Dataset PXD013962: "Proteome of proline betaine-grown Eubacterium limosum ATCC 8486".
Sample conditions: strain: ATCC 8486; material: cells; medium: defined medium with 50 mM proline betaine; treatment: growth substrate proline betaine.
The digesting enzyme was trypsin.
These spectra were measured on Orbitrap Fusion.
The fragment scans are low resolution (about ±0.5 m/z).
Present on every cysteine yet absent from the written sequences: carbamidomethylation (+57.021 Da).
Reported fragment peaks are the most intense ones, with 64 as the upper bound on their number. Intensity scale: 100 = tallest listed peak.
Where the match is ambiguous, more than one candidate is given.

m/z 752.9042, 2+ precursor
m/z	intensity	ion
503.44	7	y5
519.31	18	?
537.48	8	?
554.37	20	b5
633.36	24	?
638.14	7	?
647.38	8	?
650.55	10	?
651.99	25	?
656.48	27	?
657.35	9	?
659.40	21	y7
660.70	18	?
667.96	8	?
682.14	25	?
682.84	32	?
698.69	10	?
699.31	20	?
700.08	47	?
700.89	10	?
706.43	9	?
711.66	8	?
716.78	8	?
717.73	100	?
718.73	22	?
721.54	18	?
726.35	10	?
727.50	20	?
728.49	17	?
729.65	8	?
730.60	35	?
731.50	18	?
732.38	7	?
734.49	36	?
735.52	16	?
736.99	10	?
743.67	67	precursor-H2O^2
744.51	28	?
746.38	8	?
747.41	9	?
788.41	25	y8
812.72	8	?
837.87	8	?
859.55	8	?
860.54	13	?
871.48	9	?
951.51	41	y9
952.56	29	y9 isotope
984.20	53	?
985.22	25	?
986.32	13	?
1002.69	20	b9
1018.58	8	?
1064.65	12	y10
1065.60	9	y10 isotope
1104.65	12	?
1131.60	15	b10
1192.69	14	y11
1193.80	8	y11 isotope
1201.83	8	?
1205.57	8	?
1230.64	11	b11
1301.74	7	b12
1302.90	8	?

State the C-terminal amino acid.
Lysine, K.

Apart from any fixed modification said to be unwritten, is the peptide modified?
No modifications to list.

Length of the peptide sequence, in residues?
Residue count: 14.

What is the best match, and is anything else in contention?
IAQQLYEGVEVAGK
Probability: 0.99
Runners-up: none found

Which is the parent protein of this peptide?
DNA topoisomerase 1 (topA, A0AAC9QXI7), residues 279 to 292.

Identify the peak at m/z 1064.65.
That's y10 at m/z 1064.65, in other words the last 10 residues (LYEGVEVAGK), charge 1+.

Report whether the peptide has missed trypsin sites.
There are none.

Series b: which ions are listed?
b5, b9, b10, b11 and b12.